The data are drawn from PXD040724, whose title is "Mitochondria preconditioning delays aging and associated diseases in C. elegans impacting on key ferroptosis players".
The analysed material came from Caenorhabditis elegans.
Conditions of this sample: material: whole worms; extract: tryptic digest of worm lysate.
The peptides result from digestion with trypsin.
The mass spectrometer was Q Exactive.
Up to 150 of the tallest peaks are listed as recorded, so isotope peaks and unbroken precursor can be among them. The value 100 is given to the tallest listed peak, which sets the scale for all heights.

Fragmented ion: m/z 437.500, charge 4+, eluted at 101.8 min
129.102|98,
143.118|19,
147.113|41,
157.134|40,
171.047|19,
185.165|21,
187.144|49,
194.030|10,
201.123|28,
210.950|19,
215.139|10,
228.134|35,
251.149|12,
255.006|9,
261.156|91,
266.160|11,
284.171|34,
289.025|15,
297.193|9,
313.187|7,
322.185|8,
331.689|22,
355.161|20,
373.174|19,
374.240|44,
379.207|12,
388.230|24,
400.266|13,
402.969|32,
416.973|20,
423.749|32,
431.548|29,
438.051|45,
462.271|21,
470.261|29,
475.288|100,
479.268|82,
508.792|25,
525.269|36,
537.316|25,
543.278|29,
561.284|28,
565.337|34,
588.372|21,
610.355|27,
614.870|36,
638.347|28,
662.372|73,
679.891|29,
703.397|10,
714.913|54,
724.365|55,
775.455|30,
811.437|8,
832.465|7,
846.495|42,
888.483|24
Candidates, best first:
* STTTIGLVQALGAHLHK [0.90]
Mods: none | Monoisotopic mass: 1745.9788 Da | Organism: Caenorhabditis elegans | Neutral mass: 1745.971 Da | Residues whose order the peaks leave open: S1-G6, V8-Q9, G12-L15
Explained peaks: 129.102 y1-H2O; 147.113 y1; 266.160 y2-H2O; 284.171 y2; 313.187 QAL internal; 322.185 AHL internal; 331.689 y6 2+; 373.174 b4-H2O; 379.207 LGAH internal; 388.230 y7 2+; 423.749 y8 2+; 479.268 y9-NH3 2+; 537.316 y10 2+; 543.278 b6-H2O; 561.284 b6; 662.372 y6; 775.455 y7; 846.495 y8
Looks chimeric with: SKVFFDITIGGK/3 at m/z 437.92, with 261.156 y3; 374.240 y4; 462.271 b4; 475.288 y5; 588.372 y6; 703.397 y7; 724.365 b6